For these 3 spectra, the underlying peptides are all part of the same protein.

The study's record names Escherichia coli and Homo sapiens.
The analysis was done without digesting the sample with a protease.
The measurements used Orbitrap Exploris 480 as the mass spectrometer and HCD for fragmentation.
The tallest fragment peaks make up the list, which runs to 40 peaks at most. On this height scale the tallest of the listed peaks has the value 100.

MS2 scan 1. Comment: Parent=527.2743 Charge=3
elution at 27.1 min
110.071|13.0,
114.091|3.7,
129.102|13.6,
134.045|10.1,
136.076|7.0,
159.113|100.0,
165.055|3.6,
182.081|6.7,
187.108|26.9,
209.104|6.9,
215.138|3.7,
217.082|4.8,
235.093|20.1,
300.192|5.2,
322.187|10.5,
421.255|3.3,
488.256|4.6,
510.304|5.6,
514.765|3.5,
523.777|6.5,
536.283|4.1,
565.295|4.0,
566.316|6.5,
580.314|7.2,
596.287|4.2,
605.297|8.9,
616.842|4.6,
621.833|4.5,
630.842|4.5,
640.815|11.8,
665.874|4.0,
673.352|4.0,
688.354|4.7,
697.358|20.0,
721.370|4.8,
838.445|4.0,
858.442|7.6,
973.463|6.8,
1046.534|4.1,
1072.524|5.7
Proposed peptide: SVIAHVDHGKSTLTD (99%)
Peaks accounted for: 134.045 is y1, 235.093 is y2, 721.370 is y7, 973.463 is y9, 1072.524 is y10, 605.297 is y11(2+), 640.815 is y12(2+), 697.358 is y13(2+), 187.108 is b2, 300.192 is b3, 217.082 is y2-H2O, 596.287 is y11-H2O(2+), 688.354 is y13-H2O(2+), 159.113 is a2, 209.104 is internal AH, 215.138 is internal TL, 322.187 is internal IAH, 421.255 is internal VIAH, 110.071 is imm(H)

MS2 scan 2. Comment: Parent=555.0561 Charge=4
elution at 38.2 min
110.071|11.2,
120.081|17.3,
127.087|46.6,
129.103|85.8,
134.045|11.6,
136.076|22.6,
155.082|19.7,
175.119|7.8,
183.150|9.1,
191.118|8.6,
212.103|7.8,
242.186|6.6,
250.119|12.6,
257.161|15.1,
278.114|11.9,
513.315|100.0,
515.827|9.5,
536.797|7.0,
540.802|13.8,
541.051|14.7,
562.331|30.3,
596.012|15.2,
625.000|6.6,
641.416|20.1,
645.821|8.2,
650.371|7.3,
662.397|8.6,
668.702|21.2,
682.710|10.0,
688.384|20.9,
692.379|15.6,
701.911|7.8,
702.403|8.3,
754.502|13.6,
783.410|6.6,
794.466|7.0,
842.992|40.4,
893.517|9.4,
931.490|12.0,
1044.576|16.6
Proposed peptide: GPNYTPGKKEDLYLKPIQR (99%)
Peaks accounted for: 175.119 is y1, 513.315 is y4, 257.161 is y4(2+), 641.416 is y5, 754.502 is y6, 515.827 is y8(2+), 701.911 is y11(2+), 794.466 is y13(2+), 842.992 is y14(2+), 562.331 is y14(3+), 893.517 is y15(2+), 596.012 is y15(3+), 650.371 is y16(3+), 688.384 is y17(3+), 540.802 is y18(4+), 155.082 is b2, 127.087 is a2, 212.103 is internal PN, 242.186 is internal LK, 250.119 is internal NY-CO, 278.114 is internal NY, 136.076 is imm(Y), 541.051 is y18(4+) 13C

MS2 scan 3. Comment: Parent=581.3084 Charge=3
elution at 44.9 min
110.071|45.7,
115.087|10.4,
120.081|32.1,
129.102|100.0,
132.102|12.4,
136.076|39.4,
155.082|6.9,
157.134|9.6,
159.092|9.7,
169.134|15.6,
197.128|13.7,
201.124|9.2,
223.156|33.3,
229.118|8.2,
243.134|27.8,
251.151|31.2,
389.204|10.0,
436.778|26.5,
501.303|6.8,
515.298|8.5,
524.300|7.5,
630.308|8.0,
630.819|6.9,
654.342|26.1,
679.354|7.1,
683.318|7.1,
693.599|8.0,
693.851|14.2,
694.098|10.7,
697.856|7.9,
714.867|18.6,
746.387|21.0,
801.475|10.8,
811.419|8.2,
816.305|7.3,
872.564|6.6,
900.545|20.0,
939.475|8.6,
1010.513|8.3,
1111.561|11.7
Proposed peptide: HLPSPVTAQKYRCEL (99%)
Peaks accounted for: 132.102 is y1, 683.318 is y5, 811.419 is y6, 939.475 is y7, 1010.513 is y8, 1111.561 is y9, 654.342 is y11(2+), 697.856 is y12(2+), 746.387 is y13(2+), 251.151 is b2, 243.134 is y2-H2O, 223.156 is a2, 169.134 is internal PV-CO, 197.128 is internal PV, 201.124 is internal VT, 110.071 is imm(H), 136.076 is imm(Y)

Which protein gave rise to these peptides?
Elongation factor 2 (EEF2, P13639, Homo sapiens).

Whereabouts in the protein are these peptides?
SVIAHVDHGKSTLTD (23-37), HLPSPVTAQKYRCEL (357-371), GPNYTPGKKEDLYLKPIQR (431-449).

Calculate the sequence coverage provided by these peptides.
Out of 858 residues, 49; that is 6%.